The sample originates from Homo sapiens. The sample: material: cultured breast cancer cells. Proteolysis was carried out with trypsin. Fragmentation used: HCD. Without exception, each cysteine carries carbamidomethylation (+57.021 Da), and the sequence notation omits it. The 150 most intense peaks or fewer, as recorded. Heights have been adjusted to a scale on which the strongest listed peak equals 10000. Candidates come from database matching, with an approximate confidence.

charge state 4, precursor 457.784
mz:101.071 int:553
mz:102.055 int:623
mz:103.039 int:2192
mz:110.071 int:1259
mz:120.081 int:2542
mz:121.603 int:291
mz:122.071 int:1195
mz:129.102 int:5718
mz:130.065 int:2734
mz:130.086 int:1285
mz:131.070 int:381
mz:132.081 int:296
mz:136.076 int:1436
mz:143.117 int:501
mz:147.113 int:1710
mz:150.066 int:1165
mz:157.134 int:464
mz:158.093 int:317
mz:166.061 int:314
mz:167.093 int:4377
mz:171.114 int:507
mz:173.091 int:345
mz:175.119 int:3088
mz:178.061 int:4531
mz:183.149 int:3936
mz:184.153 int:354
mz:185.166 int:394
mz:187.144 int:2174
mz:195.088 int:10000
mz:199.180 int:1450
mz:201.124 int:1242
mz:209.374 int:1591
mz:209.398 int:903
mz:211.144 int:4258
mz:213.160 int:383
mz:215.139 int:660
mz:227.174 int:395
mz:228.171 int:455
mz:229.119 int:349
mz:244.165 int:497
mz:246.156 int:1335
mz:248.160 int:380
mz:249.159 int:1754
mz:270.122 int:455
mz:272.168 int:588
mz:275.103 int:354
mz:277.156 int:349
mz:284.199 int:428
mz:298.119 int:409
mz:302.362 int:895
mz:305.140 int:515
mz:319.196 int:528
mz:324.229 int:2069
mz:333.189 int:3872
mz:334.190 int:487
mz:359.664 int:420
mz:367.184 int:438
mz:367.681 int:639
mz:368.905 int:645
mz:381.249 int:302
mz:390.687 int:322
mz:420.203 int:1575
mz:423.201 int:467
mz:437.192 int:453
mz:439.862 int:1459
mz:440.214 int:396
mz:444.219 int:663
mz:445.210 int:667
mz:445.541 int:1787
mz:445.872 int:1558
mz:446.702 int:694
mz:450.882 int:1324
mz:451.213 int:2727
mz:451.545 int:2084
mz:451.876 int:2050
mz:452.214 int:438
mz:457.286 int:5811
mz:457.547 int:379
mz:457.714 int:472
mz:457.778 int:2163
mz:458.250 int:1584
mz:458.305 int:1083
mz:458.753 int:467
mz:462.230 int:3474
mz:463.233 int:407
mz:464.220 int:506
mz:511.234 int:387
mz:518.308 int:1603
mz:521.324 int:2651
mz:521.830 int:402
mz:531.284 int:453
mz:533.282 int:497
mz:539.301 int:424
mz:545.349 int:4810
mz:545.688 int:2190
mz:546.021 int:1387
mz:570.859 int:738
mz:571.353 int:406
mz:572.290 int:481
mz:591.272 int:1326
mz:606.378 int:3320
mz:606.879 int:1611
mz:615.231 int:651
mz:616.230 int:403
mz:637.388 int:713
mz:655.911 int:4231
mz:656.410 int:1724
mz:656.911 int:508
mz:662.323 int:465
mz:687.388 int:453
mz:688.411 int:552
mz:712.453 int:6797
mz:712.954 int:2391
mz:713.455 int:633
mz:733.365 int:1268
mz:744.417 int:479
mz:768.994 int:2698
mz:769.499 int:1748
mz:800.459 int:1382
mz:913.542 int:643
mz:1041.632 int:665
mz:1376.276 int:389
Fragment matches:
  147.113 y1
  248.160 y2
  319.196 y3
  531.284 y5
  687.388 y6
  800.459 y7
  913.542 y8
  1041.632 y9
  521.324 y9++
  570.859 y10++
  606.378 y11++
  655.911 y12++
  712.453 y13++
  768.994 y14++
  545.349 y15+++
  195.088 b2
  518.308 b5
  688.411 b7
  381.249 b11+++
  129.102 y1-H2O
  130.086 y1-NH3
  167.093 a2
  324.229 internal-PLL
  110.071 immonium H
  521.830 y9++ isotope
  545.688 y15+++ isotope
  546.021 y15+++ 2nd isotope
  606.879 y11++ isotope
  656.410 y12++ isotope
  656.911 y12++ 2nd isotope
  712.954 y13++ isotope
  713.455 y13++ 2nd isotope
  769.499 y14++ isotope
Sequence: GHPLLVAVKILRPDATK (confident, 99%)
Modified residues: none; Molecular formula: C84H146N24O21; Calculated monoisotopic mass: 1827.1094 Da; Matched intensity: 42%; Bond coverage: 14 of 16; From protein: Epithelial discoidin domain-containing receptor 1 (DDR1, Q08345); Position in protein: 647-663; Neutral mass: 1827.107 Da; Residues the ladder does not order: G1-H2, P13-D14